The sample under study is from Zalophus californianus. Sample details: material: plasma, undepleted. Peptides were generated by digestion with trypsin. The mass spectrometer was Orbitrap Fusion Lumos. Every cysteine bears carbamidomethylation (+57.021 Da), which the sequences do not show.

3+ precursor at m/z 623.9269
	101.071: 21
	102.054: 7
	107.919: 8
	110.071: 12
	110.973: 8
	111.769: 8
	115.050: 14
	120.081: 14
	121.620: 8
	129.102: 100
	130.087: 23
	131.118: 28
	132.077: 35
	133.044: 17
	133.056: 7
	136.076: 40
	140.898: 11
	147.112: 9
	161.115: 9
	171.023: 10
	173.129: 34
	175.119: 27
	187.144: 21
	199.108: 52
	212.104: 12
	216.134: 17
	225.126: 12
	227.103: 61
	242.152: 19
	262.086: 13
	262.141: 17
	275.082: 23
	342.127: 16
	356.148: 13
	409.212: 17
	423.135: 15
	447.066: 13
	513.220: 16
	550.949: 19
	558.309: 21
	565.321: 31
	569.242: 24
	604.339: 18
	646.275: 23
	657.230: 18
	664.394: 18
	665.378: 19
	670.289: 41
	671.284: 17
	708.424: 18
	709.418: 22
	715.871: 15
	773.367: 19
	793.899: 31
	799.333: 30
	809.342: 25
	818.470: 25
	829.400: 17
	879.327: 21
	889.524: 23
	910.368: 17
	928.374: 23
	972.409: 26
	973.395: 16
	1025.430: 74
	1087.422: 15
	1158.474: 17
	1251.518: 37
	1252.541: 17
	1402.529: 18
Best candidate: NCESKPEPEETCFDK
Estimated probability: 99%
PTMs: only the fixed ones; Molecular formula: C76H116N20O31S2; Calculated monoisotopic mass: 1868.7557 Da; Error: +1.7 ppm; Bond coverage: 10 of 14; Organism: Zalophus californianus; Peptide ends: one end was not made by the enzyme
Interpreted peaks: 129.102 -> y1-18, 1025.430 -> y8, 670.289 -> y5, 1251.518 -> y10, 799.333 -> y6, 569.242 -> y4, 130.087 -> y1-17, 928.374 -> y7, 275.082 -> b2, 409.212 -> y3, 910.368 -> y7-18, 133.044 -> immonium C(cam), 262.141 -> y2, 513.220 -> y8^2, 423.135 -> int CFD, 120.081 -> immonium F, 356.148 -> int EPE, 147.112 -> y1, 102.054 -> immonium E